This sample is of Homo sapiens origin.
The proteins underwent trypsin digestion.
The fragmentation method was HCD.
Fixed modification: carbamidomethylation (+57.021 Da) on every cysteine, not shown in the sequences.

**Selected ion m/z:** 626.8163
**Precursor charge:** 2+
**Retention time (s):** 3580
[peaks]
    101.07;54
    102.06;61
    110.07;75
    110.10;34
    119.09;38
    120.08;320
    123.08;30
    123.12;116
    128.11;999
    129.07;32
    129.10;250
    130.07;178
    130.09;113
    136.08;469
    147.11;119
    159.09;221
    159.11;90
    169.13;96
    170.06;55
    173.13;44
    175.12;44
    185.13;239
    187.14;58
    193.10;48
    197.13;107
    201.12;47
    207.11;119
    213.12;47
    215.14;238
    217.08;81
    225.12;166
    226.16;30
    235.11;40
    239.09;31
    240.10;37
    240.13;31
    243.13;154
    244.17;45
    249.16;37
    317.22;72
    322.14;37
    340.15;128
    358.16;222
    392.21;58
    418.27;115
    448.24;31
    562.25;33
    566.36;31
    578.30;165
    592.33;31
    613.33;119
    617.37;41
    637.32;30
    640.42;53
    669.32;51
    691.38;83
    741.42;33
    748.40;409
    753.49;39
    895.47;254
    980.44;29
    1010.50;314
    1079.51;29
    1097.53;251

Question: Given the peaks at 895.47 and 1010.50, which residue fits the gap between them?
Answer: The observed gap, 115.03, agrees with the residue mass of aspartate (D), 115.03.

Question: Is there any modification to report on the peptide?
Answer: Yes, as follows: acetylation on the N-terminus.

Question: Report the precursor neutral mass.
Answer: 1251.618 Da, where the mass equals 2 times (m/z − 1.00728).

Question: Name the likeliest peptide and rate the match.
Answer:
1. [Acetyl]-LSDFGLCTGLK, 0.99

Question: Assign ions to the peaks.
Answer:
a1: 128.11
y7: 748.40
imm(F): 120.08
y9: 1010.50
y8: 895.47
y10: 1097.53
y1-H2O: 129.10
a2: 215.14
b3: 358.16
b2-H2O: 225.12
y5: 578.30
b2: 243.13
b3-H2O: 340.15
y1: 147.11
y4: 418.27
y1-NH3: 130.09
y6: 691.38
y3: 317.22
b5: 562.25
y8^2+: 448.24
y10-H2O: 1079.51